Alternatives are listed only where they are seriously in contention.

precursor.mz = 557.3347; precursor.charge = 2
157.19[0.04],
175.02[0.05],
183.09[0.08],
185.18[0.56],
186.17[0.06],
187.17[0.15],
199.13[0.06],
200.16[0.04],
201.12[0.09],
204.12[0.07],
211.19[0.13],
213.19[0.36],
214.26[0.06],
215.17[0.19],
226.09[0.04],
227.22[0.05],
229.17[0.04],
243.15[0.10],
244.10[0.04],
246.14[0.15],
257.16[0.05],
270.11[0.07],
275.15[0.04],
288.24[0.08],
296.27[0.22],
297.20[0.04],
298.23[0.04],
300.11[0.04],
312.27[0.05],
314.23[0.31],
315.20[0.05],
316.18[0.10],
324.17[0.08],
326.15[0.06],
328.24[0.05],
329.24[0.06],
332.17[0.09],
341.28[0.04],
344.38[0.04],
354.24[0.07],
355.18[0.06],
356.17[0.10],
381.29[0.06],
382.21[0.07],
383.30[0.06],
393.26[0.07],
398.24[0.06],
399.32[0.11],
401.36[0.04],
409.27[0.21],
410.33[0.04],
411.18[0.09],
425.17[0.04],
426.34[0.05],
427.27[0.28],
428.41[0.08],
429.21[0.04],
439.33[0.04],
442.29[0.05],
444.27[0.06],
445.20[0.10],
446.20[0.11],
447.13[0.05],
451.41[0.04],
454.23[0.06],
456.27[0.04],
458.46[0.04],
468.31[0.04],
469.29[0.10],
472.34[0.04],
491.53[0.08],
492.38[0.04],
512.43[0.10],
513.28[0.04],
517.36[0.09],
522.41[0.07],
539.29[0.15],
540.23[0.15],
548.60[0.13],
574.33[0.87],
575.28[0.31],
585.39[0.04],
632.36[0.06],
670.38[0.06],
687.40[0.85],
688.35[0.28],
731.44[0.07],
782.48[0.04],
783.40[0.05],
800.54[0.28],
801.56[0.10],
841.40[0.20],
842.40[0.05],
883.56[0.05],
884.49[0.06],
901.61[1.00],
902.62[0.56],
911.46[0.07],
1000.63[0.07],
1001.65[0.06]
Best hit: IVTLIGANGAGK
Conf.: firm, 99%
Not ruled out: none
Formula: C49H88N14O15 | Theoretical neutral mass: 1112.6554 Da | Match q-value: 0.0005
Assignments:
- 185.18: a2+
- 187.17: y2-NH3+
- 204.12: y2+
- 213.19: b2+
- 257.16: y3-H2O+
- 275.15: y3+
- 296.27: b3-H2O+
- 314.23: b3+
- 332.17: y4+
- 399.32: a4+
- 409.27: b4-H2O+
- 427.27: b4+
- 428.41: b4+ isotope
- 446.20: y5+
- 512.43: a5+
- 517.36: y6+
- 522.41: b5-H2O+
- 548.60: p-H2O++
- 574.33: y7+
- 575.28: y7+ isotope
- 670.38: y8-NH3+
- 687.40: y8+
- 688.35: y8+ isotope
- 800.54: y9+
- 801.56: y9+ isotope
- 883.56: y10-H2O+
- 884.49: y10-NH3+
- 901.61: y10+
- 902.62: y10+ isotope
- 1000.63: y11+

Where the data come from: An anaerobic enrichment culture dominated by Acetobacterium wieringae (with a minor Comamonas sp.) was grown on H2/bicarbonate with or without isoprene to find proteins involved in isoprene reduction to methylbutene. Label-free comparative metaproteomics of replicate cultures from both conditions was combined with metagenome-assembled genomes. Experimental condition: organism: enrichment culture (Acetobacterium wieringae and Comamonas sp.); material: cells; medium: H2/bicarbonate minimal medium; treatment: isoprene; time: 10 days. Protease used: trypsin. Fragment spectra were generated by HCD and measured on Orbitrap Fusion Lumos. Fragment tolerance: 0.5 m/z.